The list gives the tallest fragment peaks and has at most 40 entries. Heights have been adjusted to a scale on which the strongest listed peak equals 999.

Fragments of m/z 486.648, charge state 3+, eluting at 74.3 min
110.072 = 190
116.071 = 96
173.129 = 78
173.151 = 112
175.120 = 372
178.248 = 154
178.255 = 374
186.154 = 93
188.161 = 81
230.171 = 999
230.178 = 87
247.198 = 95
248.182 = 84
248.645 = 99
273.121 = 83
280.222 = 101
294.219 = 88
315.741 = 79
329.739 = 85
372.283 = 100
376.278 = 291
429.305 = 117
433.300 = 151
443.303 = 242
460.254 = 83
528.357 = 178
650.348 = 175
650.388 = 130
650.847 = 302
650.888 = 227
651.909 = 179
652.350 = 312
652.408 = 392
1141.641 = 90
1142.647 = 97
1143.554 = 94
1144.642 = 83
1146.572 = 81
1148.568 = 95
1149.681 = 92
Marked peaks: 175.120: y1; 460.254: y4; 294.219: b1²⁺; 329.739: b2²⁺; 443.303: b4²⁺; 528.357: b6²⁺; 273.121: y2-NH3; 230.171: tag ion
Best candidate: (+229.16)-K(+229.16)ALNIGIDR, 0.99
Modified residues: a TMT 6/10/11-plex tag on the N-terminus and a TMT 6/10/11-plex tag on K1
Calculated mass: 1456.9131 Da
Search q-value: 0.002
Protein: Extracellular solute-binding protein family 5 (Dhaf_1271, B8G1B3)
Residues: 296-304
Protein's organism: Desulfitobacterium hafniense
Stretches of unproven order: L3-N4, I7-D8

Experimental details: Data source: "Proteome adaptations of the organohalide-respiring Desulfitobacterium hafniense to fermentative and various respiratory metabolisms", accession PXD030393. Organism: Desulfitobacterium hafniense DCB-2. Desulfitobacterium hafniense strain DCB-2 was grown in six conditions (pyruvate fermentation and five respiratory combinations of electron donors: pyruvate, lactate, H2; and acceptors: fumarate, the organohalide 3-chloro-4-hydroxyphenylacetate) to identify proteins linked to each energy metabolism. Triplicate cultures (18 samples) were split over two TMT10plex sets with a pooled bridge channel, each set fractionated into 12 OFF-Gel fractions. Conditions of this sample: strain: DCB-2; material: cells; extract: OFF-Gel peptide fraction; fraction: 11. The peptides result from digestion with trypsin. Note that the data were acquired on Orbitrap Fusion Lumos with HCD fragmentation.